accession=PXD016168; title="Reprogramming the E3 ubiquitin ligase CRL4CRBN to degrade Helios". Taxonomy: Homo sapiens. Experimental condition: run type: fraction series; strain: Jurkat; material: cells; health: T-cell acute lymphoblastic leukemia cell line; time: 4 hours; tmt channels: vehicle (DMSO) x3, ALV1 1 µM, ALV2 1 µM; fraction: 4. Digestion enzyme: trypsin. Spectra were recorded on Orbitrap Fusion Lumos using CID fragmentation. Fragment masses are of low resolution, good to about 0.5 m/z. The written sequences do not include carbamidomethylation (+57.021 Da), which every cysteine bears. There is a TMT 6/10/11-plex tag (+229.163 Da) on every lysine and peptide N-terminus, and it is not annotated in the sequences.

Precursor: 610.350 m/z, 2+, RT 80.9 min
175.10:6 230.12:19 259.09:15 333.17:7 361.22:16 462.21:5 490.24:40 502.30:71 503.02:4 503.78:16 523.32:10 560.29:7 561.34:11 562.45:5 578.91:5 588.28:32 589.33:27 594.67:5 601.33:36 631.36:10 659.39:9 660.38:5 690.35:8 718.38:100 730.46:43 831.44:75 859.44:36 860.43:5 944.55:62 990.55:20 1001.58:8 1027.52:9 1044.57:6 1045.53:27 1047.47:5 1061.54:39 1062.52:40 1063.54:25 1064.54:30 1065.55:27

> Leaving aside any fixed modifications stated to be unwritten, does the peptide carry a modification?
No, none to report.

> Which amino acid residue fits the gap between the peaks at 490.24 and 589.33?
Gap 99.09: valine (V), residue mass 99.07.

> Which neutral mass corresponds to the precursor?
M = (m/z − 1.00728) × 2 = 1218.685 Da.

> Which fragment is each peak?
175.10,y1
259.09,y2-NH3
333.17,a1
361.22,b1
462.21,a2
490.24,b2
502.30,y4
561.34,a3
589.33,b3
601.33,parent-H2O(2+)
631.36,y5
690.35,a4
718.38,b4
730.46,y6
831.44,b5
859.44,y7
860.43,y7 M+1
944.55,b6
1027.52,b7-H2O
1045.53,b7

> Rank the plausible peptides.
MEVELITR [99%]

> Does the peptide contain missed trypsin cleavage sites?
None were missed.

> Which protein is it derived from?
Negative elongation factor B (NELFB, Q8WX92), residues 365 to 372.